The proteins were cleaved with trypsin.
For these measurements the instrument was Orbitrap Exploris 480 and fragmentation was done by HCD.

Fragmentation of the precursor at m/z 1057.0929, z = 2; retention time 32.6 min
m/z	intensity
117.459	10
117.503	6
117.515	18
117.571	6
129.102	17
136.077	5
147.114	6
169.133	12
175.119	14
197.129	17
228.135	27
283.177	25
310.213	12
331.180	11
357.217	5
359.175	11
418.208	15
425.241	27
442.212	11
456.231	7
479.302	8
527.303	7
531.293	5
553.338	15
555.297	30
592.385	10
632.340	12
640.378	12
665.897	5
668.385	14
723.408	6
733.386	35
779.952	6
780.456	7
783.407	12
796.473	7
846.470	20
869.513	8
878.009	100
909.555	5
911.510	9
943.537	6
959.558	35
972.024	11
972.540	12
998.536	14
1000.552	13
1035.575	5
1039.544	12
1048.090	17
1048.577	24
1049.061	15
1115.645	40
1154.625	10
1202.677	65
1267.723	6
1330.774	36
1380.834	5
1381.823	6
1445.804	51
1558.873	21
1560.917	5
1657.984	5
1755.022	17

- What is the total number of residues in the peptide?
  Residues: 20.

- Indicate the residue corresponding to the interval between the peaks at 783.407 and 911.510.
  Difference 128.103, in line with lysine (K) (residue mass 128.095).

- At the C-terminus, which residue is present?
  Arginine (R)

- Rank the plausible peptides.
  IGGMPVIDKSGVLITTINER (very high, 99%)

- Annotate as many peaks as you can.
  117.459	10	n/a
117.503	6	n/a
117.515	18	n/a
117.571	6	n/a
129.102	17	n/a
136.077	5	n/a
147.114	6	n/a
169.133	12	internal PV-CO
175.119	14	y1
197.129	17	internal PV
228.135	27	b3
283.177	25	n/a
310.213	12	internal PVI
331.180	11	a4
357.217	5	internal IDK
359.175	11	b4
418.208	15	y3
425.241	27	internal PVID
442.212	11	n/a
456.231	7	b5
479.302	8	n/a
527.303	7	a6
531.293	5	y4
553.338	15	internal PVIDK
555.297	30	b6
592.385	10	n/a
632.340	12	y5
640.378	12	n/a
665.897	5	y12^2
668.385	14	b7
723.408	6	y13^2
733.386	35	y6
779.952	6	y14^2
780.456	7	y14^2 iso1
783.407	12	b8
796.473	7	n/a
846.470	20	y7
869.513	8	n/a
878.009	100	y16^2
909.555	5	n/a
911.510	9	b9
943.537	6	y17^2
959.558	35	y8
972.024	11	y18^2
972.540	12	n/a
998.536	14	b10
1000.552	13	y19^2
1035.575	5	n/a
1039.544	12	n/a
1048.090	17	precursor-H2O^2
1048.577	24	precursor-NH3^2
1049.061	15	n/a
1115.645	40	y10
1154.625	10	b12
1202.677	65	y11
1267.723	6	b13
1330.774	36	y12
1380.834	5	n/a
1381.823	6	n/a
1445.804	51	y13
1558.873	21	y14
1560.917	5	n/a
1657.984	5	y15
1755.022	17	y16

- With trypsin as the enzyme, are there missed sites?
  The number of missed sites is 1: after K9.